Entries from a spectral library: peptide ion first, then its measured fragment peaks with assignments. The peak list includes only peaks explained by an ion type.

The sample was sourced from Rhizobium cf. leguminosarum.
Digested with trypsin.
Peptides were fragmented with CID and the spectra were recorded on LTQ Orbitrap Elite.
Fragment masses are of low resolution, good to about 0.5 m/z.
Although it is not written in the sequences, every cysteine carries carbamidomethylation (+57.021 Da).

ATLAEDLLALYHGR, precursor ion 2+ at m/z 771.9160
<pre>
369.08:0.251 [y3]
532.18:1.000 [y4]
533.06:0.126 [y4 iso1]
601.20:0.167 [b6]
629.32:0.190 [y11^2]
645.27:0.670 [y5]
646.41:0.124 [y5 iso1]
685.80:0.295 [y12^2]
696.30:0.296 [b7-H2O]
716.35:0.913 [y6]
717.27:0.224 [y6 iso1]
736.35:0.178 [y13^2]
762.80:0.988 [precursor-H2O^2]
809.34:0.222 [b8-H2O]
827.42:0.174 [b8]
829.39:0.624 [y7]
830.30:0.102 [y7 iso1]
880.37:0.263 [b9-H2O]
898.44:0.219 [b9]
942.52:0.249 [y8]
943.46:0.120 [y8 iso1]
993.45:0.222 [b10-H2O]
1011.54:0.232 [b10]
1057.56:0.513 [y9]
1186.69:0.294 [y10]
1257.73:0.140 [y11]
1311.65:0.172 [b12]
</pre>
Confidence in the match: 99%

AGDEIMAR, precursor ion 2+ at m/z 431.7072
<pre>
128.76:0.041 [b2]
174.90:0.128 [y1]
243.91:0.202 [b3]
245.92:0.290 [y2]
344.92:0.038 [a4]
354.88:0.123 [b4-H2O]
367.56:0.331 [y6^2]
372.92:0.298 [b4]
373.94:0.039 [b4 iso1]
377.01:1.000 [y3]
377.98:0.080 [y3 iso1]
396.09:0.059 [y7^2]
422.57:0.891 [precursor-H2O^2]
458.05:0.123 [a5]
468.09:0.117 [b5-H2O]
486.03:0.431 [b5]
487.03:0.082 [b5 iso1]
490.10:0.705 [y4]
491.10:0.110 [y4 iso1]
599.03:0.044 [b6-H2O]
617.10:0.167 [b6]
617.93:0.041 [b6 iso1]
619.20:0.266 [y5]
620.16:0.044 [y5 iso1]
688.18:0.104 [b7]
734.19:0.265 [y6]
735.15:0.075 [y6 iso1]
791.18:0.115 [y7]
</pre>
Confidence in the match: 99%

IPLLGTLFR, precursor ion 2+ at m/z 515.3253
<pre>
182.97:0.059 [a2]
210.92:0.092 [b2]
322.09:0.022 [y2]
324.03:0.159 [b3]
401.13:0.021 [y7-H2O^2]
409.18:0.091 [a4]
435.21:0.021 [y3]
437.17:0.089 [b4]
438.19:0.028 [b4 iso1]
449.67:0.038 [y8-H2O^2]
458.67:1.000 [y8^2]
536.27:0.049 [y4]
593.22:0.393 [y5]
594.21:0.122 [y5 iso1]
595.25:0.028 [b6]
706.36:0.216 [y6]
707.36:0.099 [y6 iso1]
819.45:0.249 [y7]
820.46:0.080 [y7 iso1]
916.52:0.103 [y8]
917.54:0.049 [y8 iso1]
</pre>
Confidence in the match: 99%

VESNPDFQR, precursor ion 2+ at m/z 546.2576
<pre>
174.85:0.072 [y1]
200.84:0.145 [a2]
228.92:0.312 [b2]
316.00:0.097 [b3]
331.59:0.056 [y5^2]
412.02:0.144 [b4-H2O]
430.09:0.157 [b4]
450.11:0.071 [y3]
496.61:0.071 [y8^2]
509.10:0.043 [b5-H2O]
510.18:0.050 [b5-NH3]
527.05:0.148 [b5]
537.18:1.000 [precursor-H2O^2]
662.20:0.707 [y5]
663.21:0.225 [y5 iso1]
776.18:0.186 [y6]
777.33:0.066 [y6 iso1]
846.25:0.046 [y7-NH3]
863.35:0.863 [y7]
864.36:0.342 [y7 iso1]
</pre>
Confidence in the match: 99%